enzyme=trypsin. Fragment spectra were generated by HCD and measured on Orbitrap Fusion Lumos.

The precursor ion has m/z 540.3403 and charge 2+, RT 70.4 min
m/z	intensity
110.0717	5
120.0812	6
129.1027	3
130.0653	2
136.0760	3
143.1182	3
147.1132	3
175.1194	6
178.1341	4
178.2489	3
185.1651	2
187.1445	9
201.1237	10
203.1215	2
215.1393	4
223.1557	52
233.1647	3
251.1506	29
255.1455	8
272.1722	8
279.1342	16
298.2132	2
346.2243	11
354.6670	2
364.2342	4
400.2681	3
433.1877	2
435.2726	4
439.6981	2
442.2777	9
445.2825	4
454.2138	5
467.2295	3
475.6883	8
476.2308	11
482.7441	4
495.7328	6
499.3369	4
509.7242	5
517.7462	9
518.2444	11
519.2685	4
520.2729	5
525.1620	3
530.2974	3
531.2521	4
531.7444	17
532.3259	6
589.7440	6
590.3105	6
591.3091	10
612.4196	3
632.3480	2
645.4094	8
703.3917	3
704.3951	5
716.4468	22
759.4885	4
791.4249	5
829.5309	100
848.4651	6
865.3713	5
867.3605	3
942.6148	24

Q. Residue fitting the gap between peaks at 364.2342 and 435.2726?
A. The residue mass of alanine (A) is 71.0371, which matches the gap of 71.0384.

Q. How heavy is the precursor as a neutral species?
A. 1078.666 Da [(m/z − 1.00728) × 2].

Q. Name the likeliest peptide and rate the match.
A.
#1 HILAIFIPR - 99%

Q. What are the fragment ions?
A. 175.1194 = y1; 272.1722 = y2; 532.3259 = y4; 645.4094 = y5; 716.4468 = y6; 829.5309 = y7; 942.6148 = y8; 251.1506 = b2; 364.2342 = b3; 435.2726 = b4; 255.1455 = y2-17; 346.2243 = b3-18; 223.1557 = a2; 298.2132 = internal ILA; 445.2825 = internal LAIF; 110.0717 = imm(H); 120.0812 = imm(F)
Further peaks fit a co-eluting peptide: DIQGFDGQFIVKPR, 3+, precursor 540.62. Ions: 400.2681 = y3; 499.3369 = y4; 612.4196 = y5; 759.4885 = y6